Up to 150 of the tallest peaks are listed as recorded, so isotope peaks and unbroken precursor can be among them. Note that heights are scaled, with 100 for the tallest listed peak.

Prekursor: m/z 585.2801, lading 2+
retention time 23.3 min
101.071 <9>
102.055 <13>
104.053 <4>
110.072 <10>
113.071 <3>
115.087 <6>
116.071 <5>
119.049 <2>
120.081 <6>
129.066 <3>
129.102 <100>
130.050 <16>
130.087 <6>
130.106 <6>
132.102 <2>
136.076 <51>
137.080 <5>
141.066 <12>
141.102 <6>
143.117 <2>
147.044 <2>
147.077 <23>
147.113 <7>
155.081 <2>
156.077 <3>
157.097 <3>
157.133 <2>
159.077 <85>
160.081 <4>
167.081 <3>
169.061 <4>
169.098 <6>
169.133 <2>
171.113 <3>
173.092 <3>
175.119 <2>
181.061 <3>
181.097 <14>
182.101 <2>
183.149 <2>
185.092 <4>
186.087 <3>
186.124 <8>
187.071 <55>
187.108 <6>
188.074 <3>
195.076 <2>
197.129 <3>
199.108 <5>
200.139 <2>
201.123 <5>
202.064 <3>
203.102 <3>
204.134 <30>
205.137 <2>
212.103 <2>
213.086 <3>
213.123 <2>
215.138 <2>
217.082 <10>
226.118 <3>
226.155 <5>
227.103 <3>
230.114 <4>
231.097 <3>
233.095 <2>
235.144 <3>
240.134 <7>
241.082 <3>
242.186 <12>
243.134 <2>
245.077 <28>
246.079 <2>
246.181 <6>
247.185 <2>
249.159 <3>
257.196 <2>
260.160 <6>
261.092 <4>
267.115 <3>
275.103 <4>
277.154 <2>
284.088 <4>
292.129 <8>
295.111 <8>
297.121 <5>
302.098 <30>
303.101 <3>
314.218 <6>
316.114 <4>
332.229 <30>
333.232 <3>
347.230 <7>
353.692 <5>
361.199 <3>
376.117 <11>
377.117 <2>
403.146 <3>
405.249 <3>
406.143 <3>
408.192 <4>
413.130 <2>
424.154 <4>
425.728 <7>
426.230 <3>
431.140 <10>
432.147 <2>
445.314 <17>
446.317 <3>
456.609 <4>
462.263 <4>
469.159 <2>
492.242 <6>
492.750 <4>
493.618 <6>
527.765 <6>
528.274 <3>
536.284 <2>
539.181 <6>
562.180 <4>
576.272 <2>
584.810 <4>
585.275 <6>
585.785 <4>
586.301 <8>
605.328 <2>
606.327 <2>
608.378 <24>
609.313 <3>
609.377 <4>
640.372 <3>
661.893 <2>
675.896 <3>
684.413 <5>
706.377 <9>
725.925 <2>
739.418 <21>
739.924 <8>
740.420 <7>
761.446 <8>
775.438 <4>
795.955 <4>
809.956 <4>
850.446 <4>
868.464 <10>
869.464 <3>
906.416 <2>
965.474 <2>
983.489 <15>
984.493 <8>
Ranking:
#1 DADEMYLKGK (confidence 99%)
Molecular formula: C50H80N12O18S | Backbone bonds with an ion: 9 of 9 | Observed mass: 1168.546 Da | Order taken from the database: none
What each peak is:
y1-H2O: 129.102
a2: 159.077
b2: 187.071
Imm-Y: 136.076
y3: 332.229
b3: 302.098
y2: 204.134
int(DE): 245.077
y5: 608.378
y6: 739.418
y4: 445.314
y8: 983.489
Imm-E: 102.055
int(LK): 242.186
int(DEM): 376.117
b4: 431.140
int(DE-CO): 217.082
y7: 868.464
int(MY): 295.111
y8 iso1: 984.493
y2-H2O: 186.124
y7-H2O²⁺: 425.728
y1: 147.113
y6 iso1: 740.420
y3-H2O: 314.218
y8²⁺: 492.242
y1-H2O iso1: 130.106
int(DEMY): 539.181
y2-NH3: 187.108
y1-NH3: 130.087
p²⁺: 585.275
y9²⁺: 527.765
Imm-Y iso1: 137.080
Imm-M: 104.053
int(EM): 261.092
int(ADE): 316.114
a2 iso1: 160.081
y5 iso1: 609.377
int(EMY): 424.154
b5: 562.180
b2-H2O: 169.061
y7-H2O: 850.446
b3-H2O: 284.088
y3 iso1: 333.232
y7 iso1: 869.464
b2 iso1: 188.074
int(MY-CO): 267.115
int(YL-CO): 249.159
y7-H2O²⁺ iso1: 426.230
a4: 403.146
b3 iso1: 303.101
int(EMY-H2O): 406.143
y4 iso1: 446.317
int(YLK): 405.249
p-H2O²⁺: 576.272
int(YL): 277.154
int(EM-CO): 233.095
y2 iso1: 205.137
b4-H2O: 413.130
int(DE) iso1: 246.079
y8-H2O: 965.474
int(DEM) iso1: 377.117

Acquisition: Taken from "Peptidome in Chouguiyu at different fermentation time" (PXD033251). Sampled organism(s): Siniperca chuatsi. Experimental condition: material: fermented fish (Chouguiyu); treatment: spontaneous fermentation; time: 8 days fermentation; extract: peptide extract (0.01 M HCl, ethanol deproteinised). The experiment did not involve protease digestion of the sample. MS instrument: Q Exactive HF | fragmentation: HCD.